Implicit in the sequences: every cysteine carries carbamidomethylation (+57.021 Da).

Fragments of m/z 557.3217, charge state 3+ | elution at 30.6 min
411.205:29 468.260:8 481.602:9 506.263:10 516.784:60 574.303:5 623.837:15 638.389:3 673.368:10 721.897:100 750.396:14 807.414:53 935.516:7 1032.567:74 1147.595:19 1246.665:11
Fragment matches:
y8++ 468.260
y13+++ 481.602
y9++ 516.784
y10++ 574.303
y11++ 623.837
b6 638.389
y12++ 673.368
y13++ 721.897
y6 750.396
y7 807.414
y8 935.516
y9 1032.567
y10 1147.595
y11 1246.665
Top candidate: VKPVVDPKGPFPFSR [near certain, 99%]
Chemical formula: C80H124N20O19; Error: +4.8 ppm; Share of listed intensity explained: 91%; Bond coverage: 8 of 14; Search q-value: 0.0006; Observed mass: 1668.943 Da

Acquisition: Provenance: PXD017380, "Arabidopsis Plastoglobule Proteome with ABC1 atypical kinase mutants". Sample organism: Arabidopsis thaliana. The sample: strain: Col-0; time: 2.5 weeks growth; medium: soil, 16 hour photoperiod. Peptides were produced with trypsin as the protease. Instrument for these spectra: Q Exactive.